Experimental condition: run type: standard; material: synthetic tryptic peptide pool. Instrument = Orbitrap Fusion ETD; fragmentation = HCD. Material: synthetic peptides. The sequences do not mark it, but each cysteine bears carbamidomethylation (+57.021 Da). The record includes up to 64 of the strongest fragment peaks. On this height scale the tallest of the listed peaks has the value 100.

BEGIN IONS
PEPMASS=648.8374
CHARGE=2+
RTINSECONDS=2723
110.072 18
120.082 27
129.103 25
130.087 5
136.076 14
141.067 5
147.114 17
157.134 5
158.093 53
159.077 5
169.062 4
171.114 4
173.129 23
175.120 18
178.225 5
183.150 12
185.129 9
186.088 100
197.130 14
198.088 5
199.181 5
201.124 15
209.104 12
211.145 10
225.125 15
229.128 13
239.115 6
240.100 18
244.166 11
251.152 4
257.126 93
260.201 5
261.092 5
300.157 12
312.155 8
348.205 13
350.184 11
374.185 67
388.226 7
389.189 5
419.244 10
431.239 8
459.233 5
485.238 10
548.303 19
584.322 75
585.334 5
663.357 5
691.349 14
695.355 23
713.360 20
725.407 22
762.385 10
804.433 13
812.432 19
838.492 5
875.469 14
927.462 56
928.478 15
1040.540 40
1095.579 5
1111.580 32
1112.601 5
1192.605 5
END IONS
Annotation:
110.07  H immonium
120.08  F immonium
157.13  internal AL-CO
158.09  a2
169.06  b2-NH3
183.15  internal PI-CO
185.13  internal AL
186.09  b2
209.10  internal HA
211.15  internal PI
229.13  a3
239.12  b3-H2O
240.10  b3-NH3
251.15  internal IH
257.13  b3
300.16  internal ALD
348.21  internal PIH
374.19  y3
419.24  internal PIHA
485.24  b5
713.36  b7
812.43  y7
927.46  y8
928.48  y8 isotope
1040.54  y9
1111.58  y10
1112.60  y10 isotope
Peptide call: NAALDVEPIHAF (0.99)
Elemental formula: C59H89N15O18
Monoisotopic mass: 1295.6510 Da
Precursor error: +7.1 ppm
Intensity explained: 60%
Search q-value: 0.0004
Precursor neutral mass: 1295.660 Da
Cleavage: one end was not made by the enzyme